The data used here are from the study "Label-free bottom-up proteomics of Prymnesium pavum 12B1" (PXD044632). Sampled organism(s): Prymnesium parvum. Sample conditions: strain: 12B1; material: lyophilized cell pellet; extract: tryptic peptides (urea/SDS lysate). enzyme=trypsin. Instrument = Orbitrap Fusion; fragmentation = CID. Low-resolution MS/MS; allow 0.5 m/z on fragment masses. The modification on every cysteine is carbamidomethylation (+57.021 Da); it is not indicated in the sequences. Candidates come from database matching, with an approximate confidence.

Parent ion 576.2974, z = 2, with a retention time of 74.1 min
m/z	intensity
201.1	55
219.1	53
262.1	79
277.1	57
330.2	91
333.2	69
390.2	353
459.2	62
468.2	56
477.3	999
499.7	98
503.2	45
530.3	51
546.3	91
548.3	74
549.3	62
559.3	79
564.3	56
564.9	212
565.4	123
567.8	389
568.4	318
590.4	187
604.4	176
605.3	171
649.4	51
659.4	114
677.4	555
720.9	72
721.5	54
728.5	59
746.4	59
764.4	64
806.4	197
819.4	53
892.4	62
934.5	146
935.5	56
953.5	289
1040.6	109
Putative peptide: AFDTLTDLQK - 90%
Formula: C51H82N12O18; Mass error: -5.9 ppm; Explained intensity: 17%; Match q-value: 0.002; Protein: enoyl-[acyl-carrier-protein] reductase (AB1Y20_017248, A0AB34JLX0); Measured neutral mass: 1150.580 Da
Fragment ions: 201.1 = b2-18; 219.1 = b2; 503.2 = y4; 530.3 = b5-18; 548.3 = b5; 567.8 = parent-18^2; 604.4 = y5; 649.4 = b6; 746.4 = b7-18; 764.4 = b7